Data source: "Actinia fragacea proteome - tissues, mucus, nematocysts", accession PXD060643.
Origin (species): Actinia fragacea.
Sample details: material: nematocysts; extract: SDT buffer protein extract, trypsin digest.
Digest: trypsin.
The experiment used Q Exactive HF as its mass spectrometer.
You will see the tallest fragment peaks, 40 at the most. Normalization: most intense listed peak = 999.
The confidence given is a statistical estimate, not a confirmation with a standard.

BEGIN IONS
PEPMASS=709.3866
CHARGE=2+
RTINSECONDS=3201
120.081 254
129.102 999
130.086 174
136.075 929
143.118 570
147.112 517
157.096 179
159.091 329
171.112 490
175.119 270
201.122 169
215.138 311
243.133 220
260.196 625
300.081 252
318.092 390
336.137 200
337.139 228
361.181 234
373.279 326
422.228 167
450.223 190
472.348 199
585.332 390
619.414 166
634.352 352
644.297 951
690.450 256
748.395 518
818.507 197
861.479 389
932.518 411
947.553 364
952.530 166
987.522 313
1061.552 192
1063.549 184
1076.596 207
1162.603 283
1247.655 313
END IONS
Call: GVVTEAIYPEAIR
Estimated confidence: almost certain, 99%
PTMs: none
Calculated monoisotopic mass: 1416.7613 Da
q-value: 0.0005
Protein match: Serine/threonine protein phosphatase 2A regulatory subunit (LOC116300572, A0A6P8I9N9)
Measured neutral mass: 1416.759 Da
Interpreted peaks: 129.102 a2+ | 136.075 immonium Y | 157.096 b2+ | 175.119 y1+ | 585.332 y5+ | 748.395 y6+ | 861.479 y7+ | 932.518 y8+ | 1061.552 y9+ | 1162.603 y10+